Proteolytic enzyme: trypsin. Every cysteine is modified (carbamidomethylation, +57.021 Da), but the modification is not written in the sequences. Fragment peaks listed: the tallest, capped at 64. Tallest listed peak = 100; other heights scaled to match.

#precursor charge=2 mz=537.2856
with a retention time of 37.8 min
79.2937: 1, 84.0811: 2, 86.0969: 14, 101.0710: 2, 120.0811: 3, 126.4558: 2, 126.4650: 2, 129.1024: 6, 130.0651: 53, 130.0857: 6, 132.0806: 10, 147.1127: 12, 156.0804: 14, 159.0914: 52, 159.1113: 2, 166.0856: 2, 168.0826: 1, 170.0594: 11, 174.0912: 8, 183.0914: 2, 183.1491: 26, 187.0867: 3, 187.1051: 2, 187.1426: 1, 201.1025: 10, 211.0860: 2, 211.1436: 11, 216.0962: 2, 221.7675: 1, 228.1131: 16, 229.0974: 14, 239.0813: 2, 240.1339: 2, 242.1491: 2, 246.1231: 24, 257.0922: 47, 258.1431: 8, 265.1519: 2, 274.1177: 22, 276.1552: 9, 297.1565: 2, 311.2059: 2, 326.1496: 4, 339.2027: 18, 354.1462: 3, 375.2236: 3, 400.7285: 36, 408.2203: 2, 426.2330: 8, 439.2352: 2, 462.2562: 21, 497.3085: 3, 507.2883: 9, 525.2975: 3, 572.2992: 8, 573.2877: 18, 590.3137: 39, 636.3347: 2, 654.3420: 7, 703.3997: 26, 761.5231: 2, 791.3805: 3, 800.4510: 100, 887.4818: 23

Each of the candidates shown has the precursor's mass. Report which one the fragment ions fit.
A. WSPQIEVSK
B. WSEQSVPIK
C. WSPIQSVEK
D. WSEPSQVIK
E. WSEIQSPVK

WSPIQSVEK, choice C. b and y ions with a match: 7 for A, 5 for B, 10 for C, 5 for D and 5 for E.

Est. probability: 99%
Assignments: K-NH3 immonium = 84.08, L/I immonium = 86.10, Q immonium = 101.07, y1-H2O = 129.10, y1-NH3 = 130.09, y1 = 147.11, W immonium = 159.09, int. PI-CO = 183.15, int. PI = 211.14, int. QS = 216.10, int. IQ = 242.15, a2 = 246.12, y2-H2O = 258.14, b2 = 274.12, y2 = 276.16, int. PIQ = 339.20, y3 = 375.22, y7^2 = 400.73, int. SPIQ = 426.23, y4 = 462.26, y5-H2O = 572.30, y5-NH3 = 573.29, y5 = 590.31, int. PIQSVE = 654.34, y6 = 703.40, y7 = 800.45, y8 = 887.48